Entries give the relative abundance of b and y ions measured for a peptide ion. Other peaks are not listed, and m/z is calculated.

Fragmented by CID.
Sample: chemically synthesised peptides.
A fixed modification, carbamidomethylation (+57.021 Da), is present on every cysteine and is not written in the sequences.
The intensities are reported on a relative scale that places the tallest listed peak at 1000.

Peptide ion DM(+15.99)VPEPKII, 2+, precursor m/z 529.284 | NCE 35
245.186,33(y2) 263.070,348(b2) 300.192,3(y5(2+))
348.718,7(y6(2+)) 362.138,445(b3) 373.281,11(y3)
398.252,36(y7(2+)) 407.194,38(b7(2+)) 459.191,14(b4)
463.736,127(b8(2+)) 470.334,271(y4) 471.770,81(y8(2+))
588.233,167(b5) 599.376,28(y5) 685.286,26(b6)
696.429,1000(y6) 795.497,129(y7) 813.381,111(b7)
926.465,155(b8) 942.533,1(y8)

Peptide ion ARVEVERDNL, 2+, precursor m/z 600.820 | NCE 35
228.146,73(b2) 246.145,6(y2) 278.166,2(b5(2+))
327.214,22(b3) 342.687,7(b6(2+)) 361.172,4(y3)
420.738,126(b7(2+)) 456.257,231(b4) 478.251,1000(b8(2+))
487.251,156(y8(2+)) 517.273,171(y4) 555.325,120(b5)
565.302,45(y9(2+)) 646.315,62(y5) 684.367,243(b6)
745.384,246(y6) 840.469,1(b7) 874.427,96(y7)
955.496,9(b8) 973.495,224(y8) 1069.538,2(b9)

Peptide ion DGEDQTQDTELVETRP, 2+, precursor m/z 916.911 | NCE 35
272.172,32(y2) 302.098,18(b3) 373.219,214(y3)
417.125,17(b4) 502.262,1000(y4) 530.269,3(y9(2+))
545.184,36(b5) 594.299,5(y10(2+)) 601.330,328(y5)
644.823,3(y11(2+)) 646.231,37(b6) 708.852,44(y12(2+))
714.414,264(y6) 766.365,28(y13(2+)) 774.290,59(b7)
843.457,123(y7) 859.379,644(b15(2+)) 859.397,644(y15(2+))
889.317,120(b8) 944.505,140(y8) 990.365,74(b9)
1059.532,217(y9) 1119.407,120(b10) 1187.590,136(y10)
1232.491,222(b11) 1288.638,180(y11) 1331.560,793(b12)
1416.697,25(y12) 1460.602,121(b13) 1531.724,17(y13)
1561.650,73(b14) 1717.751,5(b15) 1717.787,5(y15)

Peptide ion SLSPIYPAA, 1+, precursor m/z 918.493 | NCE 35
258.145,11(y3) 288.155,1(b3) 421.208,133(y4)
498.292,25(b5) 631.345,445(y6) 661.356,1000(b6)
718.377,128(y7) 758.408,49(b7) 829.445,150(b8)